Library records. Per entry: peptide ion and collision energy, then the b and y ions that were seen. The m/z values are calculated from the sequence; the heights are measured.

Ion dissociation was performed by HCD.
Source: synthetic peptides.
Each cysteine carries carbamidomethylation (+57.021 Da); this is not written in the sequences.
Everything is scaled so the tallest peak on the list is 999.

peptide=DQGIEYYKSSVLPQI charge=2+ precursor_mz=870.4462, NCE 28
357.213=999 y3
1383.679=211 b12
301.114=166 b3
470.297=100 y4
244.093=95 b2
869.368=79 b7
1326.694=66 y11
260.160=65 y2
414.198=53 b4
706.304=53 b6
1270.595=51 b11
1197.651=43 y10
1034.588=42 y9
543.241=39 b5
871.525=32 y8
1171.527=27 b10
1084.495=20 b9
1496.800=14 y13
997.463=13 b8
692.343=8 b12^2

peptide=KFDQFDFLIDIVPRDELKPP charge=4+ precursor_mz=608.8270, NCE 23
639.856=999 y11^2
696.398=901 y12^2
213.123=425 y2
928.420=368 b7
1041.504=344 b8
582.343=207 y10^2
116.071=204 y1
789.914=195 b13^2
781.352=183 b6
464.601=177 y12^3
476.267=159 y8^2
752.940=151 y13^2
525.801=148 y9^2
867.964=125 b14^2
578.979=98 b14^3
464.714=89 b7^2
391.179=89 b6^2
519.256=74 b4
577.798=72 b9^2

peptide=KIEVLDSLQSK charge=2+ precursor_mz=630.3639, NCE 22
1018.542=999 y9
1131.626=724 y10
562.320=558 y5
790.430=405 y7
698.408=398 b6
677.346=389 y6
889.499=323 y8
242.186=303 b2
234.145=262 y2
470.297=241 b4
583.381=218 b5
371.229=196 b3
1026.583=182 b9
1113.615=101 b10
566.316=91 y10^2
362.203=88 y3
898.524=78 b8
147.113=74 y1
475.287=38 y4
557.311=37 b10^2
785.440=31 b7
509.774=25 y9^2

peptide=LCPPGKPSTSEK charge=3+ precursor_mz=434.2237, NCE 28
514.275=999 y10^2
465.748=196 y9^2
274.122=150 b2
648.320=63 y6
930.489=51 y9
147.113=31 y1
594.290=30 y11^2
833.436=23 y8
324.664=17 y6^2

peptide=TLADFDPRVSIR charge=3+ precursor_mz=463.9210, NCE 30
364.232=999 y6^2
588.312=444 y10^2
215.139=90 b2
495.280=72 y8^2
288.203=60 y2
552.793=47 y9^2
175.119=43 y1
644.854=40 y11^2
474.303=13 y4
286.176=9 b3
401.203=9 b4
375.235=7 y3
727.457=3 y6
421.746=3 y7^2

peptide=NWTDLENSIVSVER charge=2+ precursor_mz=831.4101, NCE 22
301.130=999 b2
490.262=900 y4
1361.691=888 y12
1032.532=638 y9
903.489=590 y8
1260.643=467 y11
589.330=466 y5
1145.616=280 y10
789.446=264 y7
1172.558=261 b10
304.162=261 y2
630.288=256 b5
759.331=234 b6
517.204=233 b4
402.177=191 b3
702.414=180 y6
774.389=179 y13^2
403.230=147 y3
873.374=112 b7
1073.490=111 b9
681.349=89 y12^2
175.119=88 y1
960.406=84 b8
1259.590=36 b11
1358.659=13 b12
1487.701=10 b13

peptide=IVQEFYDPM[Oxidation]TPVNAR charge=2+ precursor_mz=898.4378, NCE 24
901.456=999 y8
1179.546=474 y10
1016.483=457 y9
556.320=389 y5
792.362=285 y13^2
470.261=264 b4
895.420=257 b7
1326.615=247 y11
617.329=244 b5
341.218=234 b3
1455.657=164 y12
780.393=141 b6
213.160=99 b2
657.368=91 y6
1240.555=66 b10
360.199=66 y3
451.232=53 y8^2
246.156=50 y2
175.119=43 y1
1583.716=41 y13
841.896=31 y14^2
804.403=25 y7
1139.508=22 b9
663.811=20 y11^2
728.332=18 y12^2
1436.677=13 b12
1621.757=12 b14
508.745=11 y9^2
590.277=11 y10^2
459.267=9 y4
1550.720=7 b13
1682.784=3 y14
992.472=3 b8

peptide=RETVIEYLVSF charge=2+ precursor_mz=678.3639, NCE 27
1004.541=999 b8
1103.609=868 b9
253.118=800 y2
891.457=776 b7
728.394=408 b6
446.232=371 b7^2
502.774=322 b8^2
166.086=316 y1
595.824=134 b10^2
352.187=84 y3
552.308=82 b9^2
599.351=77 b5
364.701=53 b6^2
486.267=25 b4
465.271=19 y4
628.334=9 y5

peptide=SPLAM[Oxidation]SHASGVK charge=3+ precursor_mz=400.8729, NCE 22
508.763=999 y10^2
452.221=629 y9^2
185.092=260 b2
557.290=228 y11^2
416.703=148 y8^2
147.113=87 y1
461.272=66 y5
298.176=55 b3
685.363=45 y7
390.235=42 y4
478.219=34 b10^2
370.673=26 b7^2
832.398=24 y8
343.185=22 y7^2
369.213=19 b4
598.331=18 y6
299.669=17 y6^2
903.435=15 y9
406.192=13 b8^2
303.203=11 y3
955.430=9 b10
449.708=5 b9^2
246.181=5 y2
516.249=4 b5
740.340=2 b7

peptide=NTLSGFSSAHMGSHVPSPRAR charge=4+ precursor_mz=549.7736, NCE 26
623.304=999 y18^3
660.999=664 y19^3
594.294=366 y17^3
216.098=199 b2
526.264=101 y15^3
666.341=69 y12^2
575.286=65 y16^3
329.182=61 b3
532.291=60 y10^2
788.892=54 y15^2
597.812=47 y11^2
694.681=42 y20^3
701.860=41 y13^2
342.201=37 y6^2
745.376=35 y14^2
683.395=34 y6
416.214=33 b4
497.253=33 y14^3
934.453=28 y18^2
444.563=26 y12^3
175.119=24 y1
707.336=10 b7
890.937=10 y17^2
620.304=9 b6
468.242=7 y13^3

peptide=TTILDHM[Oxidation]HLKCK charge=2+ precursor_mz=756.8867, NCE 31
307.143=999 y2
203.103=377 b2
435.238=326 y3
655.839=306 y10^2
599.297=299 y9^2
969.476=280 y7
1084.503=277 y8
316.187=258 b3
485.241=222 y7^2
685.381=216 y5
1197.587=209 y9
1078.535=182 b9
965.451=157 b8
681.357=149 b6
832.417=147 y6
548.323=138 y4
683.834=130 b11^2
544.298=127 b5
1206.630=124 b10
706.363=119 y11^2
603.819=89 b10^2
828.392=87 b7
147.113=78 y1
542.755=75 y8^2
429.271=69 b4
1310.671=68 y10

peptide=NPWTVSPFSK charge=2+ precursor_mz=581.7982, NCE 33
765.414=999 y7
565.298=688 y5
478.266=619 y4
951.493=415 y8
664.366=372 y6
524.777=371 y9^2
147.113=363 y1
234.145=262 y2
398.182=211 b3
212.103=172 b2
381.213=53 y3
1048.546=38 y9

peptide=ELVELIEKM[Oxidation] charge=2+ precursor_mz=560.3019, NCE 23
778.401=999 y6
536.275=914 y4
649.359=777 y5
423.191=686 y3
877.470=666 y7
243.134=601 b2
166.053=357 y1
439.239=323 y7^2
294.148=309 y2
342.202=289 b3
584.329=219 b5
471.245=169 b4
697.413=125 b6
826.456=98 b7
954.551=95 b8
389.704=76 y6^2
495.781=35 y8^2
990.554=14 y8
477.779=12 b8^2
268.641=11 y4^2